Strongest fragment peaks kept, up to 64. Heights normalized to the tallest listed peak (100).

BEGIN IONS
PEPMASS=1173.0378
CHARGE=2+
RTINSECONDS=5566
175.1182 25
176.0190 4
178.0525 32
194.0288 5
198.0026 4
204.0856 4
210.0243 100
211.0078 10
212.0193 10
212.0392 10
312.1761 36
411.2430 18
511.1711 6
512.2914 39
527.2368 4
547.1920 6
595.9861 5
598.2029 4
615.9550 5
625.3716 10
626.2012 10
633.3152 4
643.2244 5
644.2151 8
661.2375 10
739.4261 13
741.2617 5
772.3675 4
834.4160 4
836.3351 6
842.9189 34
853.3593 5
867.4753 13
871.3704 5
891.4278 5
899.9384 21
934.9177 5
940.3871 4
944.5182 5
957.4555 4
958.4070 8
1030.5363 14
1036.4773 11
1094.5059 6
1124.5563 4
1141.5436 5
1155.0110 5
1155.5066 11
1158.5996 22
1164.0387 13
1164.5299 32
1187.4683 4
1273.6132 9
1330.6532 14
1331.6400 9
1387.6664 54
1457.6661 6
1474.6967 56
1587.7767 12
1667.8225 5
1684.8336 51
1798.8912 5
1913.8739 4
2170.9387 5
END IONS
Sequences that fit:
#1 GTDGTDNPLSGGDQYQNITVHR [almost certain]
Modified residues: none; Formula: C96H149N31O38; Bonds covered: 18 of 21; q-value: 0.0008; Organism: Homo sapiens; Order not shown by the fragments: G1-D3, G4-T5
Peaks accounted for: {"175.1182": "y1", "312.1761": "y2", "411.2430": "y3", "512.2914": "y4", "547.1920": "b6", "625.3716": "y5", "643.2244": "b7-H2O", "644.2151": "b7-NH3", "661.2375": "b7", "739.4261": "y6", "741.2617": "b8-NH3", "834.4160": "y15-NH3^2", "842.9189": "y15^2", "853.3593": "b9-H2O", "867.4753": "y7", "871.3704": "b9", "891.4278": "y16-NH3^2", "899.9384": "y16^2", "940.3871": "b10-H2O", "957.4555": "y17^2", "958.4070": "b10", "1030.5363": "y8", "1036.4773": "y19^2", "1158.5996": "y9", "1164.0387": "prec-H2O^2", "1164.5299": "prec-NH3^2", "1187.4683": "b13", "1273.6132": "y10", "1330.6532": "y11", "1387.6664": "y12", "1457.6661": "y13-NH3", "1474.6967": "y13", "1587.7767": "y14", "1667.8225": "y15-NH3", "1684.8336": "y15", "1798.8912": "y16", "1913.8739": "y17", "2170.9387": "b21"}

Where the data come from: Species listed for the study: Homo sapiens and Mus musculus. The enzyme used for digestion was trypsin. Analysis was carried out on Q Exactive.